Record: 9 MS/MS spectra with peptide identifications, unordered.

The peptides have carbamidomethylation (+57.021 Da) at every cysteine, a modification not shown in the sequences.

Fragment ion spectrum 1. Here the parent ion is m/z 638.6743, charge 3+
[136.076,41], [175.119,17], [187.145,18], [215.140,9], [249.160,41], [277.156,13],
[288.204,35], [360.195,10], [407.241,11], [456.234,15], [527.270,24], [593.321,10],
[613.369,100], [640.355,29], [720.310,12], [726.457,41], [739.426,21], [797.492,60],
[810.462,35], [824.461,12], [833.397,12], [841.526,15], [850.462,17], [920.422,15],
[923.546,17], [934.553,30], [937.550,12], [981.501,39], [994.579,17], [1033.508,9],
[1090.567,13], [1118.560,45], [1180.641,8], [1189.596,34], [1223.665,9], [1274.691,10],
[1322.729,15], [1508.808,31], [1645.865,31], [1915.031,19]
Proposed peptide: YITIENGEALAVLAGHSR (99%)
Annotated peaks:
249.16  a2
136.08  immonium Y
810.46  y8
640.36  y6
527.27  y5
739.43  y7
994.58  y10
175.12  y1
923.55  y9
456.23  y4
277.16  b2
360.20  b3-H2O
1180.64  y12

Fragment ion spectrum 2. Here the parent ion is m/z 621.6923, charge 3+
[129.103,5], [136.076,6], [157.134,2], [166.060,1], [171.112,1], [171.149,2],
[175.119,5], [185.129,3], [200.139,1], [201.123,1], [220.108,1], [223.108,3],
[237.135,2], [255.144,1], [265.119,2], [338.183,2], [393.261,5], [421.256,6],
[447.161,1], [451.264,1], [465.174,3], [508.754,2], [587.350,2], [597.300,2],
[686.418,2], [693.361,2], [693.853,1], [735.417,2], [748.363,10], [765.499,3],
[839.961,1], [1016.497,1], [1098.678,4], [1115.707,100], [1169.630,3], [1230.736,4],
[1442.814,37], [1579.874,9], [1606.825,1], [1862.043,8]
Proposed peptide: LAVHPDDPPRPILGLPR (90%)
Annotated peaks:
1115.71  y10
1442.81  y13
748.36  b7
1579.87  y14
421.26  b4
175.12  y1
393.26  a4
1098.68  y10-NH3
1230.74  y11
465.17  internal-HPDD
765.50  y7
185.13  b2
237.14  internal-VH
157.13  a2
255.14  y2-NH3
171.11  internal-AV

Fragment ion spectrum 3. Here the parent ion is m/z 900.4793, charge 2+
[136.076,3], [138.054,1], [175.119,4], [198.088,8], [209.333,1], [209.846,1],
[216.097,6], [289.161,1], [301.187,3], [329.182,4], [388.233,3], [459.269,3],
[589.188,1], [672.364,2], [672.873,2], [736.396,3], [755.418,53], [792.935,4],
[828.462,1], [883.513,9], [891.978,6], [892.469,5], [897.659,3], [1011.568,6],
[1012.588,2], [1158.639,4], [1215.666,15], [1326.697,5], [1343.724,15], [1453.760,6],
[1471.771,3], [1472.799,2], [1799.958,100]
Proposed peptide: GSALQQGFQKPAQAVNR (99%)
Annotated peaks:
1799.96  prec
755.42  y7
1343.72  y12
1215.67  y11
883.51  y8
198.09  b3-H2O
216.10  b3
1011.57  y9
891.98  prec-NH3++
1326.70  y12-NH3
892.47  prec-NH3++ iso1
175.12  y1
1158.64  y10
792.94  y14++
329.18  b4
736.40  y13++
1471.77  y13
301.19  a4
388.23  y3
459.27  y4
672.87  y12++ iso1
1472.80  y13 iso1
672.36  y12++
828.46  y15++
289.16  y2

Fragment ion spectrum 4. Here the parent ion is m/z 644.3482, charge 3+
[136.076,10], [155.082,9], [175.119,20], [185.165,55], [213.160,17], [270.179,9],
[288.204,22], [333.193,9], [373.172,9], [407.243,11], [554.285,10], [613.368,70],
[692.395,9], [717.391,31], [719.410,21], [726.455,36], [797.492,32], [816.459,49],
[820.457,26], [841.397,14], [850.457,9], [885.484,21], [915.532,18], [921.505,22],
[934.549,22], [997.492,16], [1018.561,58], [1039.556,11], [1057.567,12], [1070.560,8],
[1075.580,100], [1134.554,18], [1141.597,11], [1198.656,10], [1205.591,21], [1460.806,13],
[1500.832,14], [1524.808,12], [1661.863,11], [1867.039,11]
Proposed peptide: GVIHWVSAM[Oxidation]HALPVEIR (99%)
Annotated peaks:
613.37  y5
726.46  y6
797.49  y7
288.20  y2
934.55  y8
1205.59  b11
175.12  y1
1134.55  b10
997.49  b9
1460.81  y13-CH4SO
1524.81  y13
1141.60  b11-CH4SO
1661.86  y14
407.24  b4
270.18  b3
692.40  b6
850.46  b8
1070.56  b10-CH4SO

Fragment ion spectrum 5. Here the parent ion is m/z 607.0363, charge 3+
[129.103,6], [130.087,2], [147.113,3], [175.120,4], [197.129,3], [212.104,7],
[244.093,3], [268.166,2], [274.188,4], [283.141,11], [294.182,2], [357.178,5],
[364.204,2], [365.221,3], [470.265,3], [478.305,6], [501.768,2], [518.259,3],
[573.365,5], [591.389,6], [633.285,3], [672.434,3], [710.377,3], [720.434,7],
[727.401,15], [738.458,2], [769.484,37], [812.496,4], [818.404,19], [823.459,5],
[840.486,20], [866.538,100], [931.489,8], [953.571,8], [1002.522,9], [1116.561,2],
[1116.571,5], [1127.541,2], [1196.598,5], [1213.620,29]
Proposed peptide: IKEINELLPPVALLEK (90%)
Annotated peaks:
866.54  y8
769.48  y7
840.49  b7
727.40  b6
953.57  b8
478.31  internal-PPVAL
129.10  y1-H2O
591.39  internal-PPVALL
573.37  y5
357.18  internal-EIN
823.46  b7-NH3
812.50  a7
365.22  internal-PPVA
147.11  y1
672.43  y6
244.09  internal-NE
710.38  b6-NH3
470.27  internal-INEL
197.13  internal-PV
130.09  y1-NH3
364.20  b6++
294.18  internal-PPV
268.17  internal-PVA

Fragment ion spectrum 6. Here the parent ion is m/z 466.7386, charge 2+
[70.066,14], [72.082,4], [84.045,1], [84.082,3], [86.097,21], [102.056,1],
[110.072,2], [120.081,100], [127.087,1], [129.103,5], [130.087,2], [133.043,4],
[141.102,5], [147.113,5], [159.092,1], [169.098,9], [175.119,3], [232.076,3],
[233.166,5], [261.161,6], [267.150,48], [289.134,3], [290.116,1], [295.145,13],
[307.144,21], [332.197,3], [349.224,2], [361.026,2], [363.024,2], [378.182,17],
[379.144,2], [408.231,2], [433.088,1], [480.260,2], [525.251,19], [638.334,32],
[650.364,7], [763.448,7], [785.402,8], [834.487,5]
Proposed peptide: FFLFACK (99%)
Annotated peaks:
120.08  immonium F
267.15  a2
638.33  y5
307.14  y2
86.10  immonium L/I
525.25  y4
378.18  y3
295.15  b2
785.40  y6
261.16  internal-FL
129.10  y1-H2O
233.17  internal-FL-CO
147.11  y1
133.04  immonium C(cam)
84.08  immonium K-NH3
332.20  internal-LFA
232.08  internal-AC
289.13  y2-H2O
379.14  internal-FAC
130.09  y1-NH3
408.23  b3
290.12  y2-NH3

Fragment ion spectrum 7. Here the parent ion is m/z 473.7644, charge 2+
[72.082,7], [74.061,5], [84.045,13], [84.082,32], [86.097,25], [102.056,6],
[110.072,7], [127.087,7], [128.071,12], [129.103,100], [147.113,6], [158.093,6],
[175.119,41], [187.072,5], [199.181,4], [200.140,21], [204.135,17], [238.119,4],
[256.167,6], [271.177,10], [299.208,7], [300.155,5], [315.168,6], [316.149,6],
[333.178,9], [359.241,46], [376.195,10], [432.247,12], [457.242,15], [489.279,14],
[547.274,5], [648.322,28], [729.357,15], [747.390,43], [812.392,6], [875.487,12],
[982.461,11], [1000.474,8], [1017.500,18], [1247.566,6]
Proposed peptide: AKVTDVEGK (99%)
Annotated peaks:
129.10  y1-H2O
747.39  y7
84.08  immonium K-NH3
648.32  y6
200.14  b2
204.14  y2
84.05  immonium E-H2O
875.49  y8
432.25  y4
333.18  y3
299.21  b3
72.08  immonium V
102.06  immonium E
147.11  y1
315.17  y3-H2O
316.15  y3-NH3
547.27  y5
74.06  immonium T

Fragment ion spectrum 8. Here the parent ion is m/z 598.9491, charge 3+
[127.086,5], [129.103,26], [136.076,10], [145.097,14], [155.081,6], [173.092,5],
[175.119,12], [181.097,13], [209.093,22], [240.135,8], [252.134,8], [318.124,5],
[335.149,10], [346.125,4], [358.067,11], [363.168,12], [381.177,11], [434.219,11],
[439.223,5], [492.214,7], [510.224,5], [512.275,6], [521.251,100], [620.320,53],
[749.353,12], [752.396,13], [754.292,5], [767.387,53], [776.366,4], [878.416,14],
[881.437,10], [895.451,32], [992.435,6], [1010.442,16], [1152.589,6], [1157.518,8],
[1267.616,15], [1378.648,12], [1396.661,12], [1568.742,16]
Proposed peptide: EPATEDEKQFVSVCR (99%)
Annotated peaks:
521.25  y4
620.32  y5
767.39  y6
895.45  y7
209.09  b2-H2O
1010.44  b9-H2O
1568.74  y13
1267.62  y10
878.42  y7-NH3
145.10  internal-AT-CO
175.12  y1
1378.65  y11-H2O
749.35  y12++
1396.66  y11
381.18  b4-H2O
434.22  y3
335.15  y2
1157.52  b10-H2O
512.28  y8++
155.08  internal-AT-H2O
1152.59  y9
318.12  y2-NH3
439.22  y7-H2O++
173.09  internal-AT
510.22  b5-H2O
754.29  b7-H2O
776.37  y13-NH3++
346.13  internal-TED

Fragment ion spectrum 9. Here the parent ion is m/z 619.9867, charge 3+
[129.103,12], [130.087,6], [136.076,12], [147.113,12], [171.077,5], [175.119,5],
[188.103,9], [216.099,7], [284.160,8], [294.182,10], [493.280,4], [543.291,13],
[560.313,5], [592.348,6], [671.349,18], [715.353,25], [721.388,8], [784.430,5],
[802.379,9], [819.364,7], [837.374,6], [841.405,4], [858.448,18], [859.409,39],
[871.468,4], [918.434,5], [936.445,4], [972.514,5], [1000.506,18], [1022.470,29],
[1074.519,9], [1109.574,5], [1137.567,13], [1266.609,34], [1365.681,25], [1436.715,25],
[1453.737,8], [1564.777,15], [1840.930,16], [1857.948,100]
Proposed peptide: RLSGEQLSEHEVAQFK (99%)
Annotated peaks:
1857.95  prec
1266.61  b11
1365.68  b12
1436.72  b13
1000.51  b9
671.35  b6
858.45  y7
1564.78  b14
543.29  b5
1137.57  b10
147.11  y1
129.10  y1-H2O
294.18  y2
1074.52  y9
721.39  y6
130.09  y1-NH3
592.35  y5
784.43  b7
1109.57  a10
972.51  a9
871.47  b8
493.28  y4

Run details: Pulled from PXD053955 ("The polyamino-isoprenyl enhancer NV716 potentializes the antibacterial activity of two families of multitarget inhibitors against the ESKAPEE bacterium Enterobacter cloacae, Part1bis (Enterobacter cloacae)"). Origin (species): Enterobacter cloacae. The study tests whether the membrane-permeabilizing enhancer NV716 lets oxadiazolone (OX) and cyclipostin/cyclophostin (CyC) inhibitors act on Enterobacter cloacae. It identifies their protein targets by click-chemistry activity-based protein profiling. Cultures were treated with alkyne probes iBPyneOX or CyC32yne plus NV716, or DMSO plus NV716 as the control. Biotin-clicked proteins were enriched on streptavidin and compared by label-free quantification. Proteins were cut into peptides with trypsin. Measured on Q Exactive Plus. Fragments with a clear isotope pattern were recalculated as singly charged ions.